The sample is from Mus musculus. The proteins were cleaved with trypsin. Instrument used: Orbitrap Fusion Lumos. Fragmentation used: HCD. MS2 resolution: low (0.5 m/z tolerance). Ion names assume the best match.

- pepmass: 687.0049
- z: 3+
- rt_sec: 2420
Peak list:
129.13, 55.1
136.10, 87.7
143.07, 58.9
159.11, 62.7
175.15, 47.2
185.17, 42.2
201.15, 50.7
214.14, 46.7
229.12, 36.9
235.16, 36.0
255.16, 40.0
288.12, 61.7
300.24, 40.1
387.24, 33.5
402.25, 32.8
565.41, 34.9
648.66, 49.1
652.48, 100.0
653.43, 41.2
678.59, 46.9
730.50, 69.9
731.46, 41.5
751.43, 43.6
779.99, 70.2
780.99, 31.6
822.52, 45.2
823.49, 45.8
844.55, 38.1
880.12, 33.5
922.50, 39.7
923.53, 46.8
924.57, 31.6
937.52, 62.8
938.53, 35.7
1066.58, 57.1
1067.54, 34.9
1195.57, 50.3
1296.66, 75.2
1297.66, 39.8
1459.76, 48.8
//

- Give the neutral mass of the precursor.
  Result 2057.993 Da; calc: (m/z − 1.00728) × 3.

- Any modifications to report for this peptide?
  Nope.

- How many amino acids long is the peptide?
  The peptide has 19 residues.

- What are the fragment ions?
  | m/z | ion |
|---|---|
| 402.25 | y3+ |
| 565.41 | y4+ |
| 652.48 | y5+ |
| 751.43 | y6+ |
| 822.52 | y7+ |
| 937.52 | y8+ |
| 1066.58 | y9+ |
| 1195.57 | y10+ |
| 1296.66 | y11+ |
| 1459.76 | y12+ |
| 730.50 | y12++ |
| 779.99 | y13++ |
| 844.55 | y14++ |
| 880.12 | y15++ |
| 923.53 | y16++ |
| 214.14 | b3+ |
| 129.13 | y1-H2O+ |
| 136.10 | imm Y |
| 653.43 | y5+ iso1 |
| 938.53 | y8+ iso1 |
| 1067.54 | y9+ iso1 |
| 1297.66 | y11+ iso1 |

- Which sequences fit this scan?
  GGVSAEVYTEEDAVSYVRK
Certainty: almost certain, 99%

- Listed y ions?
  y3, y4, y5, y6, y7, y8, y9, y10, y11, y12, y13, y14, y15 and y16.

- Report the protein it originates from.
  cAMP-dependent protein kinase type I-beta regulatory subunit (Prkar1b, P12849), residues 98 to 116.

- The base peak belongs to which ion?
  The annotation at m/z 652.48 is y5+, which stands for the last 5 residues (SYVRK), charge 1+.